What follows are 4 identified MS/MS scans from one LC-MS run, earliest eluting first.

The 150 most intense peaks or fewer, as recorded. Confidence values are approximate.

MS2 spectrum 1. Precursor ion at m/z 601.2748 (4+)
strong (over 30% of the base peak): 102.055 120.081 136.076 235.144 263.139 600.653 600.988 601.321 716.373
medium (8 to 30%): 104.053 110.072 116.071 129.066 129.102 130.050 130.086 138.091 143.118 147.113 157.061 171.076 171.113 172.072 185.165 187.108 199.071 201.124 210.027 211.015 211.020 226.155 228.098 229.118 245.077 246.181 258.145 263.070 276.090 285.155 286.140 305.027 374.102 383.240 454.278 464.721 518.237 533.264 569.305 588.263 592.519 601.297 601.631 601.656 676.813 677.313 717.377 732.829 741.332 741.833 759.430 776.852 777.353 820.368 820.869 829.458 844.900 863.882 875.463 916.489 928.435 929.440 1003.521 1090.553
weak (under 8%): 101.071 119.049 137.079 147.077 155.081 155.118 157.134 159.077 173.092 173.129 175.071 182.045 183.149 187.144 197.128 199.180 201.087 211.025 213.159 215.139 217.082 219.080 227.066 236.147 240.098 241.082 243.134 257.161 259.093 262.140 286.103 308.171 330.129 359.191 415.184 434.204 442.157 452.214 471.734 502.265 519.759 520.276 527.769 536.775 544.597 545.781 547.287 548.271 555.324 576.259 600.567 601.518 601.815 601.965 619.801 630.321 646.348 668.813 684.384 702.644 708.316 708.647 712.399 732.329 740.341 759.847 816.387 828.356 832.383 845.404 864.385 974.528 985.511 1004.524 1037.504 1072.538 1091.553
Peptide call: YVNGLESSAEDM[Oxidation]SSSLFDAHVK (confidence 99%)
Modified residues: oxidation on M12
Precursor mass error: -1.8 ppm
Share of listed intensity explained: 54%
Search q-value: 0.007
Organism: Bacillus subtilis
Identified fragments:
102.055 immonium E
104.053 immonium M
110.072 immonium H
120.081 immonium F
129.102 y1-H2O+
130.086 y1-NH3+
136.076 immonium Y
137.079 immonium Y M+1
143.118 GL-CO internal
147.077 SS-CO internal
147.113 y1+
157.061 SS-H2O internal
159.077 SA internal
171.113 GL internal
172.072 NG internal
173.092 AE-CO internal
173.129 SL-CO internal
175.071 SS internal
199.071 ES-H2O internal
201.087 AE internal
201.124 SL internal
215.139 LE-CO internal
217.082 ES internal
227.066 ED-H2O internal
235.144 a2+
236.147 a2+ M+1
243.134 LE internal
245.077 ED internal
246.181 y2+
263.070 DM[Oxidation] internal
263.139 b2+
285.155 y5++
308.171 AHV internal
383.240 y3+
434.204 b4+
454.278 y4+
502.265 y9++
518.237 y14+++
536.775 y10-H2O++
545.781 y10++
547.287 b5+
569.305 y5+
576.259 y16+++
676.813 y12++
677.313 y12++ M+1
716.373 y6+
717.377 y6+ M+1
732.329 y13-H2O++
732.829 y13-H2O++ M+1
741.332 y13++
741.833 y13++ M+1
776.852 y14++
777.353 y14++ M+1
820.368 y15++
820.869 y15++ M+1
829.458 y7+
832.383 b8-H2O+
863.882 y16++
864.385 y16++ M+1
916.489 y8+
985.511 y9-H2O+
1003.521 y9+
1004.524 y9+ M+1
1072.538 y10-H2O+
1090.553 y10+
1091.553 y10+ M+1

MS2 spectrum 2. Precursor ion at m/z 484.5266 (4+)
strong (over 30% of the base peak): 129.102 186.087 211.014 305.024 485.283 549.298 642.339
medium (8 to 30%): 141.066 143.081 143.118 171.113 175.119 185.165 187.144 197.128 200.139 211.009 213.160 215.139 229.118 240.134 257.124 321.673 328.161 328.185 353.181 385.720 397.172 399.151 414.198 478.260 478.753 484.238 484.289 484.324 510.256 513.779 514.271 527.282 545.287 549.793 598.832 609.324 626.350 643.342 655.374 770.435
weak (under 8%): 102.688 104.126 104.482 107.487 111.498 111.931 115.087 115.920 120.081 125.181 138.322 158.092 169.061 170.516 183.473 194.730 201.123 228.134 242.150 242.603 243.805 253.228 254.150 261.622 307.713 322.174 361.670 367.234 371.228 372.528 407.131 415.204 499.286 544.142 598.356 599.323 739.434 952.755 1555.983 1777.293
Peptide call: ANLDLVLVAANAKPPVC[+71.0371]R (confidence 90%)
Organism: Bacillus subtilis
Identified fragments:
158.092 a2+
169.061 b2-NH3+
175.119 y1+
186.087 b2+
242.150 VAA internal
257.124 AAN internal
321.673 y5++
322.174 y5++ M+1
328.161 AANA internal
328.185 DLV internal
385.720 y6++
397.172 b4-NH3+
414.198 b4+
415.204 b4+ M+1
478.260 y8++
499.286 a5+
510.256 b5-NH3+
513.779 y9++
527.282 b5+
545.287 y4+
549.298 y10++
598.356 a6+
598.832 y11++
609.324 b6-NH3+
626.350 b6+
642.339 y5+
643.342 y5+ M+1
655.374 y12++
739.434 b7+
770.435 y6+

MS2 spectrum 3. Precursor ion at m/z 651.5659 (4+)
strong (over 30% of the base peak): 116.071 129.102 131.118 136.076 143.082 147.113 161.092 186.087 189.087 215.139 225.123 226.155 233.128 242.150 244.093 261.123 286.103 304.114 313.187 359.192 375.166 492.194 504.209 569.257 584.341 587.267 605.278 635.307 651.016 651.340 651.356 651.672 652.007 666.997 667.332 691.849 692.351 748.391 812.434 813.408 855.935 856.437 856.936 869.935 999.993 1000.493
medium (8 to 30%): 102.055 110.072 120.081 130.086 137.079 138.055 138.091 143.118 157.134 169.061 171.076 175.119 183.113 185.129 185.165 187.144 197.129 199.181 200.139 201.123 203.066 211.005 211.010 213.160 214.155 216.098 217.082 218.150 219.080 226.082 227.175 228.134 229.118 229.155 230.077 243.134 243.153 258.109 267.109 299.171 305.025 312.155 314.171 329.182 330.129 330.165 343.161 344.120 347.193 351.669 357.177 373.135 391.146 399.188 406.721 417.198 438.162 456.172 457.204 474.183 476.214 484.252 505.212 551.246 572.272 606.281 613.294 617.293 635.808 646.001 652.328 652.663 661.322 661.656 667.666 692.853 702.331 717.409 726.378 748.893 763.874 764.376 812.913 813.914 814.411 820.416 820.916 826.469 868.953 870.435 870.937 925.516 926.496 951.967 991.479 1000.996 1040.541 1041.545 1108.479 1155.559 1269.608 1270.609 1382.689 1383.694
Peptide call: STSDTIPYNEILNDNISLEHEAK (confidence 99%)
Modified residues: none
Precursor mass error: -2.1 ppm
Share of listed intensity explained: 59%
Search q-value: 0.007
Organism: Bacillus subtilis
Identified fragments:
102.055 immonium E
110.072 immonium H
129.102 y1-H2O+
130.086 y1-NH3+
136.076 immonium Y
137.079 immonium Y M+1
147.113 y1+
161.092 a2+
171.076 b2-H2O+
187.144 TI-CO internal
189.087 b2+
197.129 TI-H2O internal
199.181 IL-CO internal
200.139 y2-H2O+
201.123 y2-NH3+
203.066 SD internal
215.139 TI internal
216.098 NE-CO internal
217.082 DT internal
218.150 y2+
225.123 EI-H2O internal
226.082 NE-H2O internal
227.175 IL internal
228.134 LN internal
230.077 ND internal
233.128 PY-CO internal
243.134 EI internal
244.093 NE internal
258.109 b3-H2O+
261.123 PY internal
267.109 EH internal
286.103 TSD-H2O internal
304.114 TSD internal
329.182 y3-H2O+
330.165 y3-NH3+
343.161 LND internal
344.120 NDN internal
347.193 y3+
357.177 NEI internal
373.135 b4-H2O+
375.166 PYN internal
391.146 b4+
417.198 SDTI internal
457.204 LNDN internal
474.183 b5-H2O+
484.252 y4+
492.194 b5+
504.209 PYNE internal
505.212 PYNE internal M+1
587.267 b6-H2O+
605.278 b6+
606.281 b6+ M+1
613.294 y5+
617.293 PYNEI internal
635.307 y11++
635.808 y11++ M+1
666.997 y17+++
667.332 y17+++ M+1
667.666 y17+++ M+2
691.849 y12++
692.351 y12++ M+1
692.853 y12++ M+2
702.331 b7+
726.378 y6+
748.391 y13++
748.893 y13++ M+1
812.913 y14++
813.408 y7+
814.411 y7+ M+1
869.935 y15++
870.435 y15++ M+1
870.937 y15++ M+2
926.496 y8+
991.479 y17-NH3++
999.993 y17++
1000.493 y17++ M+1
1000.996 y17++ M+2
1040.541 y9+
1041.545 y9+ M+1
1108.479 b10+
1155.559 y10+
1269.608 y11+
1270.609 y11+ M+1
1382.689 y12+
1383.694 y12+ M+1

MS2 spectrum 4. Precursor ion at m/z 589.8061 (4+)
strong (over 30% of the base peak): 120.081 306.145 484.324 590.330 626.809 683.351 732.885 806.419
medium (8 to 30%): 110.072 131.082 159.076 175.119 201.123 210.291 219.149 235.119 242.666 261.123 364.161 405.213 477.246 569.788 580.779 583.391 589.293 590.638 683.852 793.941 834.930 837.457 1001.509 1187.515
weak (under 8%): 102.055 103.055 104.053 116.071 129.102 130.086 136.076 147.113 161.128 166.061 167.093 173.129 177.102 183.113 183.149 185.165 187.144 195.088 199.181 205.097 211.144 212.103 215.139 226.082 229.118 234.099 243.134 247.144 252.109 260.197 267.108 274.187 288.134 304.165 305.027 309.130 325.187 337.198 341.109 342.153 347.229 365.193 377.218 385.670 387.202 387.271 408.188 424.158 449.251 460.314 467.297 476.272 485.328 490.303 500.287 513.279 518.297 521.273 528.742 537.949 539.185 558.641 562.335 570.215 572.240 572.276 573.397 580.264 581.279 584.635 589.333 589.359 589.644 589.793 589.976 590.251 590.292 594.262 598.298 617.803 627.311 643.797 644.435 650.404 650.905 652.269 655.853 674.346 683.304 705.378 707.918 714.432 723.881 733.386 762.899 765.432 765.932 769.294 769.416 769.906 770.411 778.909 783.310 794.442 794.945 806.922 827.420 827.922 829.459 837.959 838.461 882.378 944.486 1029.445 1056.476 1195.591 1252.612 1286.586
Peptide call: ENDPNLSGDDVREGLTAIISIK (confidence 90%)
Modified residues: none
Precursor mass error: +1.5 ppm
Share of listed intensity explained: 9%
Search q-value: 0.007
Organism: Bacillus subtilis
Identified fragments:
102.055 a1+
129.102 y1-H2O+
130.086 y1-NH3+
147.113 y1+
226.082 b2-H2O+
260.197 y2+
341.109 b3-H2O+
347.229 y3+
460.314 y4+
558.641 y16+++
570.215 b5+
573.397 y5+
644.435 y6+
650.404 y12++
650.905 y12++ M+1
683.304 b6+
707.918 y13++
765.432 y14++
765.932 y14++ M+1
793.941 y15++
794.442 y15++ M+1
794.945 y15++ M+2
837.457 y16++
837.959 y16++ M+1
838.461 y16++ M+2

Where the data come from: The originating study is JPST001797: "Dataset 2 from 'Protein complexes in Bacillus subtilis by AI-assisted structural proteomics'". Sample origin: Bacillus subtilis subsp. subtilis str. 168. In-cell DSSO crosslinking, lysis, insoluble debris fraction, tryptic digestion, SCX enrichment/fractionation then peptide SEC; LC-MS/MS on Q Exactive HF with Ultimate 3000 UHPLC. Sample details: strain: 168; material: cell debris (insoluble fraction); treatment: in-cell crosslinking with DSSO; fraction: SCX 3, SEC 8. Proteolysis: trypsin. The data come from Q Exactive HF.